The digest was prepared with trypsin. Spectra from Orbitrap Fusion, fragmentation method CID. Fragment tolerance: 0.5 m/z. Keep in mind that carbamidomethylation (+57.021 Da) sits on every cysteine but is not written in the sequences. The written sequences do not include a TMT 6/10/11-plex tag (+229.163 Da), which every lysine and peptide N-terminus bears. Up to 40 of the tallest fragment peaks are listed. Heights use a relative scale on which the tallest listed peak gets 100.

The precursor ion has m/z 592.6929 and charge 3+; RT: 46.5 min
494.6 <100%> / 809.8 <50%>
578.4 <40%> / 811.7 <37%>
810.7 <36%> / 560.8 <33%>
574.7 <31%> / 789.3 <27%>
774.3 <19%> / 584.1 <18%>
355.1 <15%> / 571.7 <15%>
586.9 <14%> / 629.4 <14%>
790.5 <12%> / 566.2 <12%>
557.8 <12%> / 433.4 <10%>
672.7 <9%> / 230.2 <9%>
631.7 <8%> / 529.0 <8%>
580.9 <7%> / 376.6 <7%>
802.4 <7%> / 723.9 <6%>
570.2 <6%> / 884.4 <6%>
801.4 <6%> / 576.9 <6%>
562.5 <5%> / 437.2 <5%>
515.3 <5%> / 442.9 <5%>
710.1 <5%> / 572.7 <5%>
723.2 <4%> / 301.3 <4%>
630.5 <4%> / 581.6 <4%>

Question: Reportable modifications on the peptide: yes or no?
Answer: No, there is none to report.

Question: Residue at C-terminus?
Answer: K, lysine.

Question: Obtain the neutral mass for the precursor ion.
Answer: A neutral mass of 1775.057 Da follows from (m/z − 1.00728) × 3.

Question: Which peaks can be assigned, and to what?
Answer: y2 +GK (433.4), y4 +PV (629.4), y5 +C (789.3), y7++ +KD (631.7), b5++ (494.6), b6++ +C (574.7), b8++ +PV (672.7), parent-H2O+++ (586.9), y4 M+1 (630.5), y5 M+1 (790.5)

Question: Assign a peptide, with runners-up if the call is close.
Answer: TAIKDCPVGK (near certain, 99%)

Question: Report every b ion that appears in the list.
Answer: b5, b6 and b8.

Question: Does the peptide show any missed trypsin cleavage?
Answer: The number of missed sites is 1: after K4.